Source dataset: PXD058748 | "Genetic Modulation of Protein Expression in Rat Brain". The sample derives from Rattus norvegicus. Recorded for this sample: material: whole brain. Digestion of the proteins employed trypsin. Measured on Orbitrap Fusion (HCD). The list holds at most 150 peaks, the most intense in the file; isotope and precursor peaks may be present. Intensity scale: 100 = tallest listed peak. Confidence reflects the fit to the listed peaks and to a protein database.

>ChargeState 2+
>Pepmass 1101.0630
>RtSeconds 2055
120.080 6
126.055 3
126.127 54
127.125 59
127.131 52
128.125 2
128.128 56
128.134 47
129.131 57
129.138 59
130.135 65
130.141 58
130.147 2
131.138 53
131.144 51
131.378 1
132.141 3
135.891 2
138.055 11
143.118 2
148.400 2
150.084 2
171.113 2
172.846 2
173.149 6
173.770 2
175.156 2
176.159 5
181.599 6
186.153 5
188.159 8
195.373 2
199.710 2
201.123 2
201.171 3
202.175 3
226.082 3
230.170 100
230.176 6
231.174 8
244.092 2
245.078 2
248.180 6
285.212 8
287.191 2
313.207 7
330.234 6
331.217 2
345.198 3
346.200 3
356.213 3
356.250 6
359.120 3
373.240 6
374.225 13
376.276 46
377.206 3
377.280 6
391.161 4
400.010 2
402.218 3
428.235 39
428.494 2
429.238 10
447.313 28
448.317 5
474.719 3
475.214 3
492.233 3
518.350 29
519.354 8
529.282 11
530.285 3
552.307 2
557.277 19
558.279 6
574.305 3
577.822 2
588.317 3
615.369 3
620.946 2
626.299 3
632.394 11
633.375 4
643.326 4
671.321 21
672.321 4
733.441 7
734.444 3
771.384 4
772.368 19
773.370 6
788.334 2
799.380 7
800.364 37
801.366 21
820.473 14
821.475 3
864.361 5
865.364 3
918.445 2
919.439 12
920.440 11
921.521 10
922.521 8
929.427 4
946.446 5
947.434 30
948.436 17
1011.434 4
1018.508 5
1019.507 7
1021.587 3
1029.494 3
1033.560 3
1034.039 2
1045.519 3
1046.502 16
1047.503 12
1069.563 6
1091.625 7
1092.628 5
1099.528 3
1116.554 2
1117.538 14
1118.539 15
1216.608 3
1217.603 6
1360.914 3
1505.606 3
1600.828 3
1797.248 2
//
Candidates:
1) (tmt)-M(ox)DENEFVAVTSTNAAK(tmt) [99%]
Intensity explained: 79%; Source protein: Dihydropyrimidinase-related protein 4 (Dpysl4, Q62951); Protein positions: 367-382; Protein's organism: Rattus norvegicus; Measured neutral mass: 2200.111 Da; Order taken from the database: E3-E5, A8-V9
Annotated peaks: 120.080 is Imm-F, 126.127 is reporter ion, 127.125 is reporter ion, 127.131 is reporter ion, 128.125 is reporter ion, 128.128 is reporter ion, 128.134 is reporter ion, 129.131 is reporter ion, 129.138 is reporter ion, 130.135 is reporter ion, 130.141 is reporter ion, 130.147 is reporter ion, 131.138 is reporter ion, 131.144 is reporter ion, 132.141 is reporter ion isotope, 230.170 is intact tag, 231.174 is intact tag isotope, 359.120 is int(DEN), 376.276 is y1, 377.206 is b1, 377.280 is y1 isotope, 391.161 is int(NEF), 428.235 is b2-CH4SO, 429.238 is b2-CH4SO isotope, 447.313 is y2, 448.317 is y2 isotope, 492.233 is b2, 518.350 is y3, 519.354 is y3 isotope, 557.277 is b3-CH4SO, 558.279 is b3-CH4SO isotope, 615.369 is y4-NH3, 632.394 is y4, 671.321 is b4-CH4SO, 672.321 is b4-CH4SO isotope, 733.441 is y5, 734.444 is y5 isotope, 800.364 is b5-CH4SO, 801.366 is b5-CH4SO isotope, 820.473 is y6, 821.475 is y6 isotope, 864.361 is b5, 865.364 is b5 isotope, 921.521 is y7, 922.521 is y7 isotope, 947.434 is b6-CH4SO, 948.436 is b6-CH4SO isotope, 1011.434 is b6, 1046.502 is b7-CH4SO, 1047.503 is b7-CH4SO isotope, 1091.625 is y9, 1092.628 is y9 isotope, 1117.538 is b8-CH4SO, 1118.539 is b8-CH4SO isotope, 1216.608 is b9-CH4SO